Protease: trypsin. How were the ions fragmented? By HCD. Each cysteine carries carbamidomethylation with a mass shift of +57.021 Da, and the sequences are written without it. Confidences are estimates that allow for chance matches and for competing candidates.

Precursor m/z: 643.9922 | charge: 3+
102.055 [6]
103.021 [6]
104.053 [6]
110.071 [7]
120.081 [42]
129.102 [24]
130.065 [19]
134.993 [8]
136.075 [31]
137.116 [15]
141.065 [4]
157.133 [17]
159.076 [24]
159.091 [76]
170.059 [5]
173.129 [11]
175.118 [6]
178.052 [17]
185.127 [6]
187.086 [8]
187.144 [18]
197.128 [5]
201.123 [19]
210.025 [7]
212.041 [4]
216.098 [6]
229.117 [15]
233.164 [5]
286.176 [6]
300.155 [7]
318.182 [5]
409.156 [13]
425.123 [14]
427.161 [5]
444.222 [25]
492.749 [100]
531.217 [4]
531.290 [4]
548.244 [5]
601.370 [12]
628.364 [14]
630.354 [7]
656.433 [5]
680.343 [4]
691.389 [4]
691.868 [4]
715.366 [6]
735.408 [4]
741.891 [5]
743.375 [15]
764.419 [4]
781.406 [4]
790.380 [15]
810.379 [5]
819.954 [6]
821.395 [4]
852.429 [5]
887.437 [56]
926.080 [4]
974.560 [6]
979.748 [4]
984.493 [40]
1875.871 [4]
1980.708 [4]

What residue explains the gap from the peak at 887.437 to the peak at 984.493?
The gap amounts to 97.056; the matching residue is proline (P) at residue mass 97.053.

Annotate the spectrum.
y8^2 492.75, imm. W 159.09, y7 887.44, imm. F 120.08, y8 984.49, y7^2 444.22, internal VE-CO 201.12, b7-NH3 743.38, y6 790.38, internal VE 229.12, y5 630.35, y1 175.12, imm. E 102.06, b2 216.10, b5 548.24, y11^2 691.87, y4 531.29, b5-NH3 531.22

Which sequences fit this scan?
TNANFLVWPPCVEVQR (prob. 99%)

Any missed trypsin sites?
Count: 0.

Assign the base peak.
m/z: 492.749 | Ion: y8^2 | Description: the last 8 residues (PPCVEVQR), charge 2+

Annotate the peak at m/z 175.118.
m/z 175.118, ion y1, the last residue (R), charge 1+.

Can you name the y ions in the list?
y1, y4, y5, y6, y7, y8 and y11.